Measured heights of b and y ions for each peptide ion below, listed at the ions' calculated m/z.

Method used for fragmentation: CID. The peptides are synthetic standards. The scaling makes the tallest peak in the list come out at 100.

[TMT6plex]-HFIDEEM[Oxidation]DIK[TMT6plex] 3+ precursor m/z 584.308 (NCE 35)
• 376.276 100 (y(1))
• 631.782 97 (b(8)++)
• 574.268 45 (b(7)++)
• 562.771 42 (y(7)++)
• 604.387 38 (y(3))
• 688.324 32 (b(9)++)
• 489.360 30 (y(2))
• 751.422 20 (y(4))
• 500.750 19 (b(6)++)
• 627.382 13 (b(3))
• 371.708 12 (b(4)++)
• 742.409 11 (b(4))
• 1000.494 11 (b(6))
• 436.229 10 (b(5)++)
• 871.451 9 (b(5))
• 367.229 6 (b(1))
• 440.736 5 (y(5)++)
• 505.257 5 (y(6)++)
• 514.298 5 (b(2))
• 619.313 2 (y(8)++)
• 692.847 2 (y(9)++)
• 880.465 2 (y(5))
• 245.184 1 (y(2)++)
• 314.194 1 (b(3)++)

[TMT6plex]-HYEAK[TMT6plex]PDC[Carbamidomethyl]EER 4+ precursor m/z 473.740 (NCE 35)
• 363.215 100 (b(5)+++)
• 544.319 63 (b(5)++)
• 403.161 46 (y(6)++)
• 617.308 38 (y(8)++)
• 367.229 36 (b(1))
• 805.315 32 (y(6))
• 330.171 31 (b(3)++)
• 365.690 22 (b(4)++)
• 530.292 22 (b(2))
• 433.908 16 (b(7)+++)
• 581.790 14 (y(7)++)
• 593.235 14 (y(4))
• 681.830 14 (y(9)++)
• 304.162 12 (y(2))
• 509.243 7 (y(10)+++)
• 265.650 6 (b(2)++)
• 708.262 6 (y(5))
• 175.119 3 (y(1))
• 395.566 3 (b(6)+++)
• 433.204 3 (y(3))
• 573.280 3 (b(10)+++)
• 650.359 3 (b(7)++)
• 763.361 3 (y(10)++)
• 659.335 2 (b(3))
• 730.372 2 (b(4))
• 184.118 1 (b(1)++)
• 388.196 1 (y(7)+++)
• 454.889 1 (y(9)+++)
• 487.252 1 (b(8)+++)

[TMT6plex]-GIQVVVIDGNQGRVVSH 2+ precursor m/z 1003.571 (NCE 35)
• 953.491 100 (y(9))
• 1053.651 84 (b(8))
• 882.520 32 (b(15)++)
• 726.471 31 (b(5))
• 825.540 28 (b(6))
• 627.403 24 (b(4))
• 926.036 24 (b(16)++)
• 528.334 20 (b(3))
• 938.624 19 (b(7))
• 1280.671 19 (y(12))
• 1379.739 16 (y(13))
• 1068.518 15 (y(10))
• 1181.602 13 (y(11))
• 783.452 12 (b(13)++)
• 832.986 11 (b(14)++)
• 400.276 8 (b(2))
• 654.368 7 (y(6))
• 1478.807 5 (y(14))
• 1606.866 4 (y(15))
• 1851.065 4 (b(16))
• 782.427 3 (y(7))
• 896.470 3 (y(8))
• 1224.715 3 (b(10))
• 1352.774 3 (b(11))
• 1764.033 3 (b(15))
• 1110.672 1 (b(9))

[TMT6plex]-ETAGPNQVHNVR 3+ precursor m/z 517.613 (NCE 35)
• 588.319 100 (b(4))
• 525.289 98 (y(4))
• 624.358 52 (y(5))
• 388.230 37 (y(3))
• 531.298 36 (b(3))
• 482.260 35 (y(8)++)
• 688.860 22 (b(11)++)
• 263.148 21 (y(4)++)
• 460.260 19 (b(2))
• 639.325 19 (b(10)++)
• 582.304 18 (b(9)++)
• 799.415 18 (b(6))
• 510.770 17 (y(9)++)
• 927.473 16 (b(7))
• 752.416 15 (y(6))
• 175.119 13 (y(1))
• 1026.542 12 (b(8))
• 274.187 10 (y(2))
• 312.682 10 (y(5)++)
• 359.213 10 (b(1))
• 866.459 7 (y(7))
• 596.813 5 (y(11)++)
• 376.712 4 (y(6)++)
• 433.733 4 (y(7)++)
• 546.289 3 (y(10)++)
• 194.619 2 (y(3)++)
• 685.372 1 (b(5))

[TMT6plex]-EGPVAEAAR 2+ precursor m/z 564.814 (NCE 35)
• 812.435 100 (b(6))
• 770.416 86 (y(8))
• 317.193 58 (y(3))
• 612.355 53 (b(4))
• 683.393 46 (b(5))
• 359.213 44 (b(1))
• 954.509 42 (b(8))
• 883.472 40 (b(7))
• 713.394 28 (y(7))
• 416.234 20 (b(2))
• 175.119 16 (y(1))
• 517.273 11 (y(5))
• 446.236 8 (y(4))
• 513.287 8 (b(3))
• 616.341 4 (y(6))
• 246.156 2 (y(2))

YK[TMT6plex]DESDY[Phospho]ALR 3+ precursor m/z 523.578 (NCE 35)
• 804.329 100 (y(6))
• 402.668 85 (y(6)++)
• 383.203 53 (b(4)++)
• 717.297 53 (y(5))
• 602.270 43 (y(4))
• 636.355 38 (b(3))
• 765.398 37 (b(4))
• 484.232 30 (b(6)++)
• 359.240 29 (y(3))
• 426.719 23 (b(5)++)
• 318.681 22 (b(3)++)
• 467.189 14 (y(7)++)
• 703.332 14 (y(9)++)
• 288.203 12 (y(2))
• 175.119 10 (y(1))
• 641.266 10 (b(8)++)
• 605.747 6 (b(7)++)
• 261.168 5 (b(2)++)
• 521.328 3 (b(2))
• 697.808 3 (b(9)++)
• 852.430 3 (b(5))
• 1048.398 3 (y(8))
• 933.371 2 (y(7))

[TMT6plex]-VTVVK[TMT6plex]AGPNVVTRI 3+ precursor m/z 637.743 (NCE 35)
• 791.996 100 (y(13)++)
• 712.456 62 (b(10)++)
• 493.344 46 (b(5)++)
• 761.990 46 (b(11)++)
• 557.373 38 (b(7)++)
• 528.863 31 (b(6)++)
• 529.355 31 (b(3))
• 812.514 31 (b(12)++)
• 855.505 31 (y(8))
• 691.938 23 (y(11)++)
• 329.239 15 (b(1))
• 662.921 15 (b(9)++)
• 741.472 15 (y(12)++)
• 798.483 15 (y(7))
• 926.542 15 (y(9))

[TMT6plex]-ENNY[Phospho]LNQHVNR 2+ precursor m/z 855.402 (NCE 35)
• 768.346 100 (b(10)++)
• 830.328 76 (b(4))
• 767.391 75 (y(6))
• 653.348 71 (y(5))
• 525.289 66 (y(4))
• 1351.590 65 (y(10))
• 1185.514 58 (b(7))
• 1057.455 53 (b(6))
• 1535.684 47 (b(10))
• 473.256 43 (b(2))
• 880.475 40 (y(7))
• 359.213 36 (b(1))
• 1237.547 32 (y(9))
• 1322.573 32 (b(8))
• 587.299 31 (b(3))
• 943.412 29 (b(5))
• 1123.504 29 (y(8))
• 1421.641 27 (b(9))
• 388.230 21 (y(3))
• 661.790 20 (b(8)++)
• 711.324 14 (b(9)++)
• 289.162 11 (y(2))
• 619.277 9 (y(9)++)
• 676.299 7 (y(10)++)
• 327.178 2 (y(5)++)
• 562.256 2 (y(8)++)
• 384.199 1 (y(6)++)

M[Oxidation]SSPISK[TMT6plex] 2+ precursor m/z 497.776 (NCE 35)
• 673.445 100 (y(4))
• 235.075 52 (b(2))
• 463.308 44 (y(2))
• 322.107 22 (b(3))
• 380.742 22 (y(5)++)
• 532.244 21 (b(5))
• 376.276 16 (y(1))
• 337.226 13 (y(4)++)
• 760.477 8 (y(5))
• 419.159 5 (b(4))
• 619.276 4 (b(6))
• 424.258 3 (y(6)++)
• 576.392 3 (y(3))
• 847.509 1 (y(6))